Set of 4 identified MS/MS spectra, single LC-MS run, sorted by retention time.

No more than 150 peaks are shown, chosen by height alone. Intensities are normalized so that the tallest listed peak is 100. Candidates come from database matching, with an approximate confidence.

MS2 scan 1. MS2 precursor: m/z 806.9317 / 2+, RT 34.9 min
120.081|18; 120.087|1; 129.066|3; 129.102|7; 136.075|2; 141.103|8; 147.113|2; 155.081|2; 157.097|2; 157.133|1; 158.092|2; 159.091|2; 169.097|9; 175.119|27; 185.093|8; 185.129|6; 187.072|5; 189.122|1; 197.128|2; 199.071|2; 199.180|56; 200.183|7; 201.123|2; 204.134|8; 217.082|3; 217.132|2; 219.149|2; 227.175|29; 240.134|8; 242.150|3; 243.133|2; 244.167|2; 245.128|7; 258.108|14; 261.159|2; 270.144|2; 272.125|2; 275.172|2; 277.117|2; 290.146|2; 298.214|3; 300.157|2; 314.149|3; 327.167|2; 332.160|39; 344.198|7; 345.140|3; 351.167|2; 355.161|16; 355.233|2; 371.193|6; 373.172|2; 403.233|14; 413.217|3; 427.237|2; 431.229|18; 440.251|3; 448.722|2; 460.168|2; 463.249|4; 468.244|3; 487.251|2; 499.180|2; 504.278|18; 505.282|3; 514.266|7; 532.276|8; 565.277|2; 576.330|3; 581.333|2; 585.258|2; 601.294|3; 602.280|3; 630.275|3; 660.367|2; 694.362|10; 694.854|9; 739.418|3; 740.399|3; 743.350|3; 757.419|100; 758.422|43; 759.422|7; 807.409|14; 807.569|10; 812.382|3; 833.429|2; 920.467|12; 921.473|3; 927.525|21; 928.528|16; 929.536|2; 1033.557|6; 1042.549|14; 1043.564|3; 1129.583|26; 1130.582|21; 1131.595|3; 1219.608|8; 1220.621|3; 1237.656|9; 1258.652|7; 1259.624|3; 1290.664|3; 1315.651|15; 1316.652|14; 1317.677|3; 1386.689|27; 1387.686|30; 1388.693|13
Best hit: LIAGESDGLPGVTIDR
Confidence in the match: 0.99
Mass error: +1.3 ppm
Backbone bonds with an ion: 13 of 15
Peak annotations: 757.419 y7, 199.180 a2, 758.422 y7 M+1, 1387.686 y14 M+1, 227.175 b2, 175.119 y1, 1386.689 y14, 1129.583 y11, 927.525 y9, 1130.582 y11 M+1, 504.278 y4, 928.528 y9 M+1, 1315.651 y13, 403.233 y3, 1042.549 y10, 1316.652 y13 M+1, 258.108 int AGE, 1388.693 y14 M+2, 759.422 y7 M+2, 200.183 a2 M+1, 129.102 int GV-28, 185.129 int IA, 371.193 int IAGE, 187.072 int GE, 129.066 int AG, 298.214 b3, 242.150 int IAG, 1131.595 y11 M+2, 505.282 y4 M+1, 345.140 int AGES, 740.399 y7-17, 217.082 int ES, 743.350 b8, 739.418 y7-18, 660.367 y6, 929.536 y9 M+2, 355.233 b4, 155.081 int PG, 373.172 int SDGL, 157.097 int GV, 290.146 y2, 487.251 y4-17, 427.237 y8-17(2+), 199.071 int ES-18, 158.092 y1-17, 201.123 int VT, 157.133 int IA-28

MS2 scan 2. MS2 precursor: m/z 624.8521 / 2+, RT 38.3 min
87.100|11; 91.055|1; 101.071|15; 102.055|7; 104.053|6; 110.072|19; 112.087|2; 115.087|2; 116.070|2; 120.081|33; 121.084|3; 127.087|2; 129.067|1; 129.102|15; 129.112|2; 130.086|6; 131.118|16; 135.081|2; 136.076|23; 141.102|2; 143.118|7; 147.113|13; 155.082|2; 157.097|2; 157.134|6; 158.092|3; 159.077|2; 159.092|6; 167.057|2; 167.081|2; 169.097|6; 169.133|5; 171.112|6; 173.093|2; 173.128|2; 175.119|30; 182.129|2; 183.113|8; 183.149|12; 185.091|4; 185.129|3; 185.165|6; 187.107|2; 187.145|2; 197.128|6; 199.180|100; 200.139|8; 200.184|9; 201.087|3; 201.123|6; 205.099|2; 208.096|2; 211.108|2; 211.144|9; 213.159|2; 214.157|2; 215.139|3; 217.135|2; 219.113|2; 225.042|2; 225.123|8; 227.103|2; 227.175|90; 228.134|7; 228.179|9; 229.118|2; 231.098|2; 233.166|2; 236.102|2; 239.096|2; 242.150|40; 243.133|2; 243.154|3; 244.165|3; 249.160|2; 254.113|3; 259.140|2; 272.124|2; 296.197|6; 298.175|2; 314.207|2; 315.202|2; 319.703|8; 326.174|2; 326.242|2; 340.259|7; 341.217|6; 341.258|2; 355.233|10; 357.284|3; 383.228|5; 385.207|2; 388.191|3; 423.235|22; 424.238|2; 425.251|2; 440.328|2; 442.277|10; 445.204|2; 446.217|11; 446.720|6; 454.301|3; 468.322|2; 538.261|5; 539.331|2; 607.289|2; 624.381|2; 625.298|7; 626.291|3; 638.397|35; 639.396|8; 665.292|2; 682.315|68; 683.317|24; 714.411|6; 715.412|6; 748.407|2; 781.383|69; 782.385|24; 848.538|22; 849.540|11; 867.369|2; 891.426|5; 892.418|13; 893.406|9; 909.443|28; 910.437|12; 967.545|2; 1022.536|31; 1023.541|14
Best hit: LLLQVGSDFTR
Confidence in the match: 0.99
Mass error: +1.8 ppm
Backbone bonds with an ion: 7 of 10
Peak annotations: 199.180 a2, 227.175 b2, 781.383 y7, 682.315 y6, 242.150 int LQ, 120.081 imm(F), 1022.536 y9, 175.119 y1, 909.443 y8, 782.385 y7 M+1, 683.317 y6 M+1, 423.235 y3, 129.102 int VG-28, 101.071 imm(Q), 1023.541 y9 M+1, 892.418 y8-17, 446.217 y8-18(2+), 355.233 int LLQ, 200.184 a2 M+1, 228.179 b2 M+1, 200.139 int QV-28, 228.134 int QV, 340.259 b3, 341.217 int LQV, 446.720 y8-18(2+) M+1, 538.261 y4, 891.426 y8-18, 158.092 y1-17, 243.154 int LQ M+1, 454.301 int LLQV, 121.084 imm(F) M+1, 607.289 y5-18, 665.292 y6-17, 259.140 y2-17, 468.322 b4, 424.238 y3 M+1, 112.087 imm(R-17), 214.157 int LQ-28, 129.112 imm(R), 157.097 int VG

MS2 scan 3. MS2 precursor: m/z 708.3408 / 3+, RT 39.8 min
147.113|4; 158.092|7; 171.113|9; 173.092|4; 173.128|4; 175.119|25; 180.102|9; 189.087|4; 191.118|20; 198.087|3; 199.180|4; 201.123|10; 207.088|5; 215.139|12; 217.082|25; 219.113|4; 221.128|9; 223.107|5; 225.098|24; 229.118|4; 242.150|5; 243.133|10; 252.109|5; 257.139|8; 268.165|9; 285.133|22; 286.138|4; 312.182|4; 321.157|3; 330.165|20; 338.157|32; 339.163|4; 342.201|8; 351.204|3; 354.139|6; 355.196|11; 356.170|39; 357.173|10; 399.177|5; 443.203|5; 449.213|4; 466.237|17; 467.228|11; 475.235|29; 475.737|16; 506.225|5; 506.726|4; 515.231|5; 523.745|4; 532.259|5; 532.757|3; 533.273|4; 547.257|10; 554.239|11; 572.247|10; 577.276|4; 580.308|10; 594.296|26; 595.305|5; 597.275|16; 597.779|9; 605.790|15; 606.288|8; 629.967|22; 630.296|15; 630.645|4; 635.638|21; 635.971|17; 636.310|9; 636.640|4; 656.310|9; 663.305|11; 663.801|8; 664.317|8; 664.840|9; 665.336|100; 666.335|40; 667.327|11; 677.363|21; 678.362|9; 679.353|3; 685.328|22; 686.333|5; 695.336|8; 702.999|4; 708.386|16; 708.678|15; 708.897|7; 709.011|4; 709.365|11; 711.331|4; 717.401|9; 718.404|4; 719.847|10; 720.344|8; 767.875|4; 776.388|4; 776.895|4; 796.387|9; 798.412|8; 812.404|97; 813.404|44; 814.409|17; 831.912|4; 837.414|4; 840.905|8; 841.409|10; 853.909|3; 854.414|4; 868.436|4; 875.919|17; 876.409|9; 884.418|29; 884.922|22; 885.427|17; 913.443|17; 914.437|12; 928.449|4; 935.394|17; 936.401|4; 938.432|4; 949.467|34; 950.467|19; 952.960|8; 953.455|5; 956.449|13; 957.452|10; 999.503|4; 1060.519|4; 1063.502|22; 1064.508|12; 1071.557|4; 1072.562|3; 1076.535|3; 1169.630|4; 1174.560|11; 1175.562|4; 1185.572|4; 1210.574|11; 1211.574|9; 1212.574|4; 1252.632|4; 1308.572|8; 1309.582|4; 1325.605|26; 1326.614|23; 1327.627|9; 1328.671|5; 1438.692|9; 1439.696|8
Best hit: AFHSELIDFNHFAQQYR
Confidence in the match: 0.99
Mass error: -0.7 ppm
Backbone bonds with an ion: 14 of 16
Peak annotations: 665.336 y5, 812.404 y6, 813.404 y6 M+1, 666.335 y5 M+1, 356.170 b3, 949.467 y7, 338.157 b3-18, 475.235 y7(2+), 884.418 y14(2+), 1325.605 y10, 594.296 y4, 175.119 y1, 217.082 int SE, 225.098 int HS, 1326.614 y10 M+1, 285.133 int FH, 685.328 b6, 884.922 y14(2+) M+1, 1063.502 y8, 635.638 y15(3+), 191.118 a2, 330.165 int SEL, 950.467 y7 M+1, 885.427 y14(2+) M+2, 466.237 y3, 875.919 y14-17(2+), 635.971 y15(3+) M+1, 814.409 y6 M+2, 913.443 b8, 475.737 y7(2+) M+1, 597.275 y9-17(2+), 605.790 y9(2+), 1064.508 y8 M+1, 215.139 int EL-28, 667.327 b6-18, 467.228 int HSEL, 1210.574 y9, 1174.560 b10, 663.305 y10(2+), 554.239 b5-18, 719.847 y11(2+), 357.173 b3 M+1, 243.133 int EL, 572.247 b5, 841.409 y13(2+) M+1, 201.123 int ID-28, 636.310 y15(3+) M+2, 597.779 y9-17(2+) M+1, 1211.574 y9 M+1, 656.310 b11(2+), 1327.627 y10 M+2, 1438.692 y11, 720.344 y11(2+) M+1, 1308.572 y10-17, 663.801 y10(2+) M+1, 798.412 b7, 342.201 int LID, 1439.696 y11 M+1, 952.960 y15(2+), 840.905 y13(2+), 606.288 y9(2+) M+1, 257.139 int FH-28, 158.092 y1-17, 354.139 int HSE, 953.455 y15(2+) M+1, 532.259 y8(2+), 443.203 b4, 686.333 b6 M+1, 595.305 y4 M+1, 252.109 int NH, 207.088 int HS-18, 399.177 int FNH, 219.113 b2, 636.640 y15(3+) M+3, 831.912 y13-18(2+), 1212.574 y9 M+2, 711.331 y11-17(2+), 1309.582 y10-17 M+1, 776.895 y12(2+) M+1, 339.163 b3-18 M+1, 286.138 int FH M+1, 449.213 y3-17, 767.875 y12-17(2+), 189.087 int SE-28, 1060.519 b9, 523.745 y8-17(2+), 1175.562 b10 M+1, 229.118 int ID, 776.388 y12(2+), 577.276 y4-17, 321.157 y2-17, 532.757 y8(2+) M+1

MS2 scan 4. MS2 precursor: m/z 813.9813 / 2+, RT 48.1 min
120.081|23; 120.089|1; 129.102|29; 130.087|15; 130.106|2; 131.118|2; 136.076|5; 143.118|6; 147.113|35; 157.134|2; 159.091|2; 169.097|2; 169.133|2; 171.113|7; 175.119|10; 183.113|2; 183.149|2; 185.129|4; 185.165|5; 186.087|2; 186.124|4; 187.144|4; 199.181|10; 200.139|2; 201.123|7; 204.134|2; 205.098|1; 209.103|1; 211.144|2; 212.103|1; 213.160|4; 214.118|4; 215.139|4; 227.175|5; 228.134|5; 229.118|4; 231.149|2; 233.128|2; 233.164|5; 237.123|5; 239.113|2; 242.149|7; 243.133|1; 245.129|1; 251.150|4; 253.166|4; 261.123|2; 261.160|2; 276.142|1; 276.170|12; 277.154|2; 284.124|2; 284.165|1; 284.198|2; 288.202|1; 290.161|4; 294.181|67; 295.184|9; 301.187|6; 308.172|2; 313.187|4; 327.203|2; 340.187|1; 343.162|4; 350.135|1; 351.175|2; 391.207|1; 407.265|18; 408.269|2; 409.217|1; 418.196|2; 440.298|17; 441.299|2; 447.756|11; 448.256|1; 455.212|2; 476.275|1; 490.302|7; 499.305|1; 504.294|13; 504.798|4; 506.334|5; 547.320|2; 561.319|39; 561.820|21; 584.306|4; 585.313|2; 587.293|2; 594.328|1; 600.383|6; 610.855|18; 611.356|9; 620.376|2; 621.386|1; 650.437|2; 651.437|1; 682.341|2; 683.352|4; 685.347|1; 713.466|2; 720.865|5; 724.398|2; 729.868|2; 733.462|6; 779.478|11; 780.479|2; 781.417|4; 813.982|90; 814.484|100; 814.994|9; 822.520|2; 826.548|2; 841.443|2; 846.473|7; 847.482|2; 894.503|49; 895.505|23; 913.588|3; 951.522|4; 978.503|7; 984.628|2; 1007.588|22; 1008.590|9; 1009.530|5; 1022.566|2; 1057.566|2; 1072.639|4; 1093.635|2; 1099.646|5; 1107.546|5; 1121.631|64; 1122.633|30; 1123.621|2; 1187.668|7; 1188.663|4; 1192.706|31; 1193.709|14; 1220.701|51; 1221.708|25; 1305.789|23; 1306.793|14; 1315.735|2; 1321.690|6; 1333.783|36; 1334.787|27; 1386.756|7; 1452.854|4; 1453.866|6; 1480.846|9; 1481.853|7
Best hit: VALRPLEDINVIFK
Confidence in the match: 0.99
Mass error: -1.5 ppm
Backbone bonds with an ion: 11 of 13
Peak annotations: 814.484 parent(2+) M+1, 813.982 parent(2+), 294.181 y2, 1121.631 b10, 1220.701 b11, 894.503 b8, 561.319 b10(2+), 1333.783 b12, 147.113 y1, 1192.706 a11, 1122.633 b10 M+1, 129.102 y1-18, 1334.787 b12 M+1, 1221.708 b11 M+1, 895.505 b8 M+1, 120.081 imm(F), 1305.789 a12, 1007.588 b9, 561.820 b10(2+) M+1, 610.855 b11(2+), 407.265 y3, 440.298 b4, 130.087 y1-17, 1306.793 a12 M+1, 1193.709 a11 M+1, 504.294 b9(2+), 276.170 y2-18, 779.478 b7, 447.756 b8(2+), 1480.846 b13, 1008.590 b9 M+1, 295.184 y2 M+1, 611.356 b11(2+) M+1, 1481.853 b13 M+1, 171.113 b2, 201.123 int DI-28, 1187.668 y10, 733.462 y6, 1453.866 a13 M+1, 143.118 a2, 228.134 int IN, 506.334 y4, 233.164 int IF-28, 185.165 int VI-28, 185.129 int AL, 215.139 int LE-28, 229.118 int DI, 1452.854 a13, 186.124 int NV-28, 213.160 int VI, 504.798 b9(2+) M+1, 343.162 int DIN, 214.118 int NV, 1188.663 y10 M+1, 183.149 int PL-28, 682.341 int PLEDIN, 1093.635 a10, 200.139 int IN-28, 455.212 int PLED, 620.376 y5, 211.144 int PL, 261.160 int IF, 327.203 int INV, 157.134 int AL-28, 408.269 y3 M+1, 650.437 b6, 277.154 y2-17, 284.198 b3, 130.106 y1-18 M+1, 780.479 b7 M+1, 441.299 b4 M+1, 243.133 int LE, 340.187 int PLE, 448.256 b8(2+) M+1, 651.437 b6 M+1

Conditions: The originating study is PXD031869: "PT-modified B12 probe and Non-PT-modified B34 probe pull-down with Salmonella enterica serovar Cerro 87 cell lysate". The material is from Salmonella enterica subsp. enterica serovar Cerro. Streptavidin bead pull-down with biotinylated DNA probes, SDS-PAGE, in-gel trypsin digestion, Strata X desalting, nano-LC C18 (44 min gradient), Q Exactive HCD MS/MS, Mascot search. The sample: strain: Cerro 87; material: cell lysate pull-down; medium: LB; treatment: PT-modified DNA probe B12 pull-down. The sample was digested using trypsin. Analysis was carried out on Q Exactive.